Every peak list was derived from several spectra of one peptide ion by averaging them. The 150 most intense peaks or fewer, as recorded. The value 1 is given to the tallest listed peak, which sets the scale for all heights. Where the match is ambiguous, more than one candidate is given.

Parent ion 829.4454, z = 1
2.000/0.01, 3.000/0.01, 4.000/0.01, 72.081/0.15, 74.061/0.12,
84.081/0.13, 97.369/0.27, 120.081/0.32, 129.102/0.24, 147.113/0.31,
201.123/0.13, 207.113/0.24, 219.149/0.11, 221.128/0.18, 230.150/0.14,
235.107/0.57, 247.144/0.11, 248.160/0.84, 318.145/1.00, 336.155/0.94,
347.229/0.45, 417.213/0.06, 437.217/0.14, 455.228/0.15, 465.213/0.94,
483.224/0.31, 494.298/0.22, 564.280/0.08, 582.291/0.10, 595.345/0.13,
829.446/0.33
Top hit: SFTFVTK
Posterior probability: 99%
Mods: none
Elemental formula: C40H60N8O11
Backbone bonds with an ion: 5 of 6
Protein: Large ribosomal subunit protein uL11 (rplK, P0A7J7)
Order not fixed by the main ion series: S1-F2
What each peak is: 72.081 immonium V | 74.061 immonium T | 84.081 immonium K-NH3 | 120.081 immonium F | 129.102 y1-H2O | 147.113 y1 | 201.123 VT internal | 207.113 a2 | 219.149 FV-CO internal | 230.150 y2-H2O | 235.107 b2 | 247.144 FV internal | 248.160 y2 | 336.155 b3 | 347.229 y3 | 455.228 a4 | 465.213 b4-H2O | 483.224 b4 | 494.298 y4 | 564.280 b5-H2O | 582.291 b5 | 595.345 y5 | 829.446 precursor

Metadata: The sample originates from Escherichia coli. Acquired with HCD fragmentation.